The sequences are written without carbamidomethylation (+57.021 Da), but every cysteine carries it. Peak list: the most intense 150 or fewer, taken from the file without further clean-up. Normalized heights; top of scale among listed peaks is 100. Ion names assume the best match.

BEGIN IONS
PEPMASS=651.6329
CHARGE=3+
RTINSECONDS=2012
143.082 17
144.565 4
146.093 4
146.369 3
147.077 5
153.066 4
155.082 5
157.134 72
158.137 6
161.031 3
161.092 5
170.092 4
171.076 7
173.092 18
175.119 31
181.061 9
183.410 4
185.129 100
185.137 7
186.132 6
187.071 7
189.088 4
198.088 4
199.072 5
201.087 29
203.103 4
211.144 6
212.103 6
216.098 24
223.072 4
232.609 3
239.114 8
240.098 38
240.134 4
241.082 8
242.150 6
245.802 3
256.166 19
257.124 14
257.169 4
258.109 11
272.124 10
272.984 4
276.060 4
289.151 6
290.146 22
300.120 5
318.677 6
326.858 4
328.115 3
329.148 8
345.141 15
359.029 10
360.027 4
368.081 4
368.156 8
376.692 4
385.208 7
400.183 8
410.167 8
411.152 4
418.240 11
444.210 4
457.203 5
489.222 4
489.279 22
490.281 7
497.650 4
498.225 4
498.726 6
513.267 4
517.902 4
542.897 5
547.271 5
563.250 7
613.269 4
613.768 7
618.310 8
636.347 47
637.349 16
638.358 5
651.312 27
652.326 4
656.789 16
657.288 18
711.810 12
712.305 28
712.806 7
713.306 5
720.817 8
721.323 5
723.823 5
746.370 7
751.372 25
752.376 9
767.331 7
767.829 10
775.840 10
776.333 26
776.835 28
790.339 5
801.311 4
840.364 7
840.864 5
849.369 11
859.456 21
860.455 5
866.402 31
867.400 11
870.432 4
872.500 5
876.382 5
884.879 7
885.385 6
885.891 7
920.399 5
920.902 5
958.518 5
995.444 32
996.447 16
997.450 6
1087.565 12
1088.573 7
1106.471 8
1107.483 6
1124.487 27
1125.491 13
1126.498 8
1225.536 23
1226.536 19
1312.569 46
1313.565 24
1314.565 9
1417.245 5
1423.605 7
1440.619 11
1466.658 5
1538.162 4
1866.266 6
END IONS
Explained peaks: y1 (175.119), y2 (290.146), y3 (418.240), y4 (489.279), y5 (636.347), y5^2+ (318.677), y6 (751.372), y7 (866.402), y8 (995.444), y8^2+ (498.225), y9 (1124.487), y10 (1225.536), y10^2+ (613.269), y11 (1312.569), y11^2+ (656.789), y12 (1440.619), y12^2+ (720.817), y14^2+ (849.369), y15^2+ (884.879), y16^2+ (920.399), b2 (185.129), b3 (256.166), b4 (385.208), b5 (513.267), y8-H2O^2+ (489.222), y9-H2O (1106.471), y12-NH3 (1423.605), y12-H2O^2+ (711.810), y12-NH3^2+ (712.305), y13-H2O^2+ (775.840), y13-NH3^2+ (776.333), y14-H2O^2+ (840.364), a2 (157.134), int(AA) (143.082), int(ST-CO) (161.092), int(ST-H2O) (171.076), int(AE-CO) (173.092), int(ST) (189.088), int(QS-H2O) (198.088), int(AE) (201.087), int(QS) (216.098), int(EQ-H2O) (240.098), int(QQ) (257.124), int(EQ) (258.109), int(AAE) (272.124), int(AEQ) (329.148), int(AAEQ) (400.183), int(AEQQ) (457.203), a2 iso1 (158.137), b2 iso1 (186.132), b3 iso1 (257.169), y4 iso1 (490.281), y5 iso1 (637.349), y5 iso2 (638.358), y11^2+ iso1 (657.288), y12-NH3^2+ iso1 (712.806), y12-NH3^2+ iso2 (713.306), y12^2+ iso1 (721.323), y6 iso1 (752.376), y13-NH3^2+ iso1 (776.835), y14-H2O^2+ iso1 (840.864), y7 iso1 (867.400), y15^2+ iso1 (885.385), y15^2+ iso2 (885.891), y16^2+ iso1 (920.902), y8 iso1 (996.447), y8 iso2 (997.450), y9-H2O iso1 (1107.483), y9 iso1 (1125.491), y9 iso2 (1126.498), y10 iso1 (1226.536), y11 iso1 (1313.565), y11 iso2 (1314.565)
Best match: LAAEQQSTEEDDFAKDR (confidence 99%)
Formula: C80H125N23O34 | Matched intensity: 74% | Cleavages seen: 16 of 16 | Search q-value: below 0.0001 | Protein: Aspartate--tRNA ligase, cytoplasmic (dars1, A0A8C4I1I2) | Position in protein: 42-58 | Taxon: Dicentrarchus labrax | Neutral mass: 1951.877 Da

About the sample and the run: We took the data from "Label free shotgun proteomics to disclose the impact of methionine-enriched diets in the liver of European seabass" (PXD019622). Sample from Dicentrarchus labrax. Conditions of this sample: material: liver; time: 85 days of feeding. Enzyme used for proteolysis: trypsin. For these measurements the instrument was Q Exactive.